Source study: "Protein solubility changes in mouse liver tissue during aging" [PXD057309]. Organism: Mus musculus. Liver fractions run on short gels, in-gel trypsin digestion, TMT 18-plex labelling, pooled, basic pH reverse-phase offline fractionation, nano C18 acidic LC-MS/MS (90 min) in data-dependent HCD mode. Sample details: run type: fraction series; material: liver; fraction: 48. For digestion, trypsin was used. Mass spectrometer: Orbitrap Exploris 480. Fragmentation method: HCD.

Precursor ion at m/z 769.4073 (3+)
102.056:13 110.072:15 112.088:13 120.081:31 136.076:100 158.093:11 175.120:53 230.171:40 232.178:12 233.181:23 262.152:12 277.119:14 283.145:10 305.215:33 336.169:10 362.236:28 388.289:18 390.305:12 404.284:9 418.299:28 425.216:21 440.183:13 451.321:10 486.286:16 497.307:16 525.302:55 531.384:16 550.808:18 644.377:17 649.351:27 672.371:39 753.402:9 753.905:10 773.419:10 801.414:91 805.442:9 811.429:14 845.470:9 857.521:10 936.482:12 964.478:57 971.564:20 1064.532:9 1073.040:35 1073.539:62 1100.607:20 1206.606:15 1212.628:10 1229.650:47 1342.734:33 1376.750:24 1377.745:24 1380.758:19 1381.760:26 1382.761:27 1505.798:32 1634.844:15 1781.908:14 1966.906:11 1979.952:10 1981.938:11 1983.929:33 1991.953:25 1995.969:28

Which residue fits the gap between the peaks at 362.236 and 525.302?
The two peaks differ by 163.066; this matches tyrosine (Y), residue mass 163.063.

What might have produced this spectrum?
(+304.21)-GYFEYIEENK(+304.21)YSR (high, 99%)

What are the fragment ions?
175.12 -> y1, 262.15 -> y2, 425.22 -> y3, 857.52 -> y4, 971.56 -> y5, 486.29 -> y5++, 1100.61 -> y6, 550.81 -> y6++, 1229.65 -> y7, 1342.73 -> y8, 1505.80 -> y9, 753.40 -> y9++, 1634.84 -> y10, 1781.91 -> y11, 362.24 -> b1, 525.30 -> b2, 672.37 -> b3, 801.41 -> b4, 964.48 -> b5, 1206.61 -> b7, 158.09 -> y1-NH3, 1212.63 -> y7-NH3, 497.31 -> a2, 644.38 -> a3, 773.42 -> a4, 936.48 -> a5, 277.12 -> internal-FE, 440.18 -> internal-YFE, 805.44 -> internal-EENK(+304.21), 102.06 -> imm(E), 112.09 -> imm(R-NH3), 120.08 -> imm(F), 136.08 -> imm(Y), 305.22 -> tag ion, 753.91 -> y9++ 13C

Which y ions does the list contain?
y1, y2, y3, y4, y5, y6, y7, y8, y9, y10 and y11.